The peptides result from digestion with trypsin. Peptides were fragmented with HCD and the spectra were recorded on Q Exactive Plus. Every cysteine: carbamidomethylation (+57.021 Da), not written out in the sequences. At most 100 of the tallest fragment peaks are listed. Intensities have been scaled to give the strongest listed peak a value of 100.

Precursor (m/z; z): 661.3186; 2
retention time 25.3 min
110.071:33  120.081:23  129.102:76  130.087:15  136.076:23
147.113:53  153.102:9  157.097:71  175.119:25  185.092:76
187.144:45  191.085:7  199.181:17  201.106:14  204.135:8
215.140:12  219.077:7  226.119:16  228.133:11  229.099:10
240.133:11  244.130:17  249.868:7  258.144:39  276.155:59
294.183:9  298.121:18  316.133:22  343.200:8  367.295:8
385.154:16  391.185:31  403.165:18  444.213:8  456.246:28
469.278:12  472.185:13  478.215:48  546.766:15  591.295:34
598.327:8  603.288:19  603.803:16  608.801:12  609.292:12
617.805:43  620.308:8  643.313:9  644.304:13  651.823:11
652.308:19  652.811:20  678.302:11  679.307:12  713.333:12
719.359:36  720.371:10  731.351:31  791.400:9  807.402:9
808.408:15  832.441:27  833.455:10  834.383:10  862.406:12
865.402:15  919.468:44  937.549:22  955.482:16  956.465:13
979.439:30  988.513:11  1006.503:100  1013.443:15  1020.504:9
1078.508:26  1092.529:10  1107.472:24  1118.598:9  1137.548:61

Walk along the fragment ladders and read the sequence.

The precursor ion at m/z 661.3186 carries charge 2+, so its neutral mass is 1320.623 Da.

y ladder (C-terminus first), start = water + proton (19.018):
y1 147.113: +128.095 = K
y2 276.155: +129.042 = E
y3 391.185: +115.030 = perhaps D
y4 478.215: +87.030 = S
y5 591.295: +113.080 = L/I
y6 719.359: +128.064 = Q
y7 832.441: +113.082 = L/I
y8 919.468: +87.027 = S
y9 1006.503: +87.035 = S
y10 1137.548: +131.045 = M
From the last y ion up to MH+: 184.08 = a gap consistent with P + S

b ions: N-terminus first, starting mass one proton (1.007):
b2 185.092: +184.085 = a gap consistent with P + S
b3 316.133: +131.041 = M
b4 403.165: +87.032 = S
b6 603.288: +200.123 = a gap consistent with L/I + S, or T + V

Together the steps give <184.085>MSSLQLS<115.030>EK, with each open stretch written as its mass. L stands for leucine or isoleucine, which have the same mass.

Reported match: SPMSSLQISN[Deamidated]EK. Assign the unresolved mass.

184.085 Da is SP, whose residues add up to 184.085.
115.030 Da is N[Deamidated], whose residues add up to 115.027.
The peptide's calculated mass is 1320.623 Da.

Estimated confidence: 99%
Marked peaks:
129.102  y1-H2O
130.087  y1-NH3
147.113  y1
157.097  a2
185.092  b2
201.106  internal PM-CO
229.099  internal PM
258.144  y2-H2O
276.155  y2
298.121  b3-H2O
316.133  b3
385.154  b4-H2O
391.185  y3
403.165  b4
472.185  b5-H2O
478.215  y4
591.295  y5
603.288  b6
608.801  y11-H2O²⁺
609.292  y11-NH3²⁺
617.805  y11²⁺
644.304  internal PMSSLQ
652.308  precursor-H2O²⁺
652.811  precursor-NH3²⁺
713.333  b7-H2O
719.359  y6
832.441  y7
919.468  y8
1006.503  y9
1137.548  y10